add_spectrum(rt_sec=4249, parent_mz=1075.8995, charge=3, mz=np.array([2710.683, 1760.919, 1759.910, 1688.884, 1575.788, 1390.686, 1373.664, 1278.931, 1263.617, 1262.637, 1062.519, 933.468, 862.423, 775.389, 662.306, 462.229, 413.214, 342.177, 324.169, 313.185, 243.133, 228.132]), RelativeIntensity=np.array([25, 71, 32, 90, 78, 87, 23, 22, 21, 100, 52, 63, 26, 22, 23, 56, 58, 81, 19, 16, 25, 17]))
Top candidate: NVQALEIELQSQLALK[Carbamidomethyl]QSLEASLAETEGR
Confidence: about even
Measured neutral mass: 3224.677 Da
Ion assignments:
- y12, 1262.64
- y15, 1688.88
- y13, 1390.69
- b3, 342.18
- y14, 1575.79
- y9, 933.47
- b4, 413.21
- y4, 462.23
- y10, 1062.52
- y16, 1759.91
- y8, 862.42
- internal LE, 243.13
- y6, 662.31
- y13-NH3, 1373.66
- y7, 775.39
- b3-H2O, 324.17
- internal VQ, 228.13
- internal QAL, 313.19

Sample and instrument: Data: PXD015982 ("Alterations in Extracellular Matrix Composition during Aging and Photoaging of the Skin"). The sample under study is from Homo sapiens. Sample details: material: skin, inner arm (sun-protected). Proteins were subjected to digestion with trypsin. The mass spectrometer was LTQ Orbitrap Velos.